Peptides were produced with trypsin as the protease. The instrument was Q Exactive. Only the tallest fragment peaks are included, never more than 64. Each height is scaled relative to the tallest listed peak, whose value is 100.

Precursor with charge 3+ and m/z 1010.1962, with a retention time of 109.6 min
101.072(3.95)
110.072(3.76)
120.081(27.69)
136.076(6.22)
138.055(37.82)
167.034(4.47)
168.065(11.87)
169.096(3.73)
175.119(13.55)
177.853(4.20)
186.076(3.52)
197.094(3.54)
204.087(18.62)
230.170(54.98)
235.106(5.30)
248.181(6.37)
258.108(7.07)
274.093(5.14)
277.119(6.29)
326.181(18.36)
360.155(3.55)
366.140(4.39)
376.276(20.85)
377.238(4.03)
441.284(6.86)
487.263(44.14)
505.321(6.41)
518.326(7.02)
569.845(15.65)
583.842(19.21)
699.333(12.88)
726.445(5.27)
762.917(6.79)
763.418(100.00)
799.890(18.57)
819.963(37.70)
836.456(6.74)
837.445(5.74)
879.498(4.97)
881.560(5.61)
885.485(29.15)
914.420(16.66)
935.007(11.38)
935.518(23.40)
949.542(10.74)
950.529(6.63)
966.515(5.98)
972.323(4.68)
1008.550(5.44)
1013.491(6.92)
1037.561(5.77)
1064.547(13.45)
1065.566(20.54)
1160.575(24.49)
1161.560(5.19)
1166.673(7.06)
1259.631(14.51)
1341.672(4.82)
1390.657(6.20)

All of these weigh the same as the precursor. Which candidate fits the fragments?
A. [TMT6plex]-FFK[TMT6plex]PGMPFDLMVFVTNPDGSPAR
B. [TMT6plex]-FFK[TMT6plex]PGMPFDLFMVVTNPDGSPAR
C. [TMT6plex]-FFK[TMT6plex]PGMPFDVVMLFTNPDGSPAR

A, i.e. [TMT6plex]-FFK[TMT6plex]PGMPFDLMVFVTNPDGSPAR. Series b and y, matched ions: 19 for A, 15 for B and 11 for C.

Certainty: 99%
Peaks accounted for: 120.08 -> imm F | 169.10 -> internal PA | 175.12 -> y1+ | 230.17 -> tag ion | 326.18 -> y3-NH3+ | 360.16 -> internal PFD | 377.24 -> b1+ | 441.28 -> b3++ | 487.26 -> y5+ | 518.33 -> b5++ | 583.84 -> b6++ | 699.33 -> y7+ | 763.42 -> b9++ | 819.96 -> b10++ | 881.56 -> b3+ | 885.49 -> b11++ | 914.42 -> y9+ | 935.01 -> b12++ | 1008.55 -> b13++ | 1013.49 -> y10+ | 1160.58 -> y11+ | 1166.67 -> b6+ | 1259.63 -> y12+ | 1390.66 -> y13+